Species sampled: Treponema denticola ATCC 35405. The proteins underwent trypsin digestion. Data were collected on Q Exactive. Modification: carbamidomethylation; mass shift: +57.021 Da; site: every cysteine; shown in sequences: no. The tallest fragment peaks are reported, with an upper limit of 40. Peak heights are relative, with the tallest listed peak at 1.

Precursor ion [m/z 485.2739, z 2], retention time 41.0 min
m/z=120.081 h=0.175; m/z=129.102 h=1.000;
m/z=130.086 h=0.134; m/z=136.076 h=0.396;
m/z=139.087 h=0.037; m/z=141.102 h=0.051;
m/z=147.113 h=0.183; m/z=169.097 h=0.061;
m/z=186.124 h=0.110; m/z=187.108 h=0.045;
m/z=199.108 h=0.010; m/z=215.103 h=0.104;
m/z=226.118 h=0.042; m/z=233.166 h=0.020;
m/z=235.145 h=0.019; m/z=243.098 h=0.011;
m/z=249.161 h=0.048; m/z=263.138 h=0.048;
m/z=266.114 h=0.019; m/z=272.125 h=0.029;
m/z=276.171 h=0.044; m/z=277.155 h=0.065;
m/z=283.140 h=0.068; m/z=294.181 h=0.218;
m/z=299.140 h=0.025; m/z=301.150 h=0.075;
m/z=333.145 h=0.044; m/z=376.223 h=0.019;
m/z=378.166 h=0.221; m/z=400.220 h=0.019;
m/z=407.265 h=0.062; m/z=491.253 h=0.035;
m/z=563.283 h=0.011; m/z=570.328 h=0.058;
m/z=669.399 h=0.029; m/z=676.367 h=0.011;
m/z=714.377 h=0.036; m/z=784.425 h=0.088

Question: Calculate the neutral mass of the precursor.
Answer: First m/z − 1.00728, then × 2: 968.533 Da.

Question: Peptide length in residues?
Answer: 8 residues.

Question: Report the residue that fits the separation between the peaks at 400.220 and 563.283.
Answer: Delta = 163.063; match: tyrosine (Y) (residue mass 163.063).

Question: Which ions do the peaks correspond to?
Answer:
y1	147.113
y2	294.181
y3	407.265
y4	570.328
y5	669.399
y6	784.425
b2	186.124
b3	301.150
b4	400.220
b5	563.283
b6	676.367
y1-18	129.102
y1-17	130.086
y2-18	276.171
y2-17	277.155
b2-17	169.097
b3-18	283.140
int DV-28	187.108
int DV	215.103
int VY-28	235.145
int VY	263.138
int VYL	376.223
int DVY	378.166
int DVYL	491.253
Imm-F	120.081
Imm-Y	136.076

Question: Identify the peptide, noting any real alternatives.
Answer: GKDVYLFK
ID confidence: confident, 99%
Runners-up: none

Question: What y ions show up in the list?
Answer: y1, y2, y3, y4, y5 and y6.